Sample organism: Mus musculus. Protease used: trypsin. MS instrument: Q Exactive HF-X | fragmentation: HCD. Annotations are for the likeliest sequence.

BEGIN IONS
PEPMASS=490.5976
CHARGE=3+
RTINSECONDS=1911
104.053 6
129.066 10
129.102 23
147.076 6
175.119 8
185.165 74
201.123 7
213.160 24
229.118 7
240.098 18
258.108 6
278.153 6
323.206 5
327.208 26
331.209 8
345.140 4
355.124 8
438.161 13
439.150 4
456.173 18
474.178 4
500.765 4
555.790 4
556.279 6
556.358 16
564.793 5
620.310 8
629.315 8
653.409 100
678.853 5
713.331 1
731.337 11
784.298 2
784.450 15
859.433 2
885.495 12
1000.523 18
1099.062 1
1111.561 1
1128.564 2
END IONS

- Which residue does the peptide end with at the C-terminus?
  The residue is arginine (R).

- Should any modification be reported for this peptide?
  No reportable modification.

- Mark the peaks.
  653.409 = y6, 185.165 = a2, 327.208 = y6 2+, 213.160 = b2, 240.098 = int EQ-H2O, 1000.523 = y9, 556.358 = y5, 784.450 = y7, 885.495 = y8, 175.119 = y1, 620.310 = y11-H2O 2+, 629.315 = y11 2+, 331.209 = y3, 201.123 = int VE-CO, 229.118 = int VE, 104.053 = immonium M, 258.108 = int EQ, 556.279 = y10-NH3 2+, 564.793 = y10 2+, 678.853 = y12 2+, 323.206 = int PPK, 345.140 = int QDT, 555.790 = y10-H2O 2+, 500.765 = y9 2+, 1111.561 = y10-NH3

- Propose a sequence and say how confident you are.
  IVEQDTMPPKGVR
Posterior probability: 0.99

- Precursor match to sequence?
  Against the calculated m/z of 490.5975, the error is +0.1 ppm.

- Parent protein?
  Putative ATP-dependent RNA helicase Pl10 (D1Pas1, P16381), residues 363 to 375; number of other genes with the same peptide: 2.